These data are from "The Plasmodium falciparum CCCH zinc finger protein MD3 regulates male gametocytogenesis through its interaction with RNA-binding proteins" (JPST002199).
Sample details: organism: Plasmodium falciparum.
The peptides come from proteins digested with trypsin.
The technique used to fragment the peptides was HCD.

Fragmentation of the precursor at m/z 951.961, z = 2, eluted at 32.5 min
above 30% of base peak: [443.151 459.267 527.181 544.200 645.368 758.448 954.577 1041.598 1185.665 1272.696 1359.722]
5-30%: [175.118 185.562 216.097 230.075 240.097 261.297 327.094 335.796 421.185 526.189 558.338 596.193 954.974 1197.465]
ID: (+42.01)-GDNNTSSGSSPVLSVGNIR
Confidence in the match: confident, 99%
Bonds covered: 11 of 18
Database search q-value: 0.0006
Measured neutral mass: 1901.907 Da
Residues whose order the peaks leave open: G1-N4, G8-S9, P11-V12, G16-I18
Labelled peaks: 175.118 y1, 459.267 y4, 558.338 y5, 645.368 y6, 758.448 y7, 954.577 y9, 1041.598 y10, 1185.665 y12, 1272.696 y13, 1359.722 y14, 443.151 b4, 544.200 b5, 526.189 b5-H2O, 527.181 b5-NH3, 216.097 int(NT), 230.075 int(DN)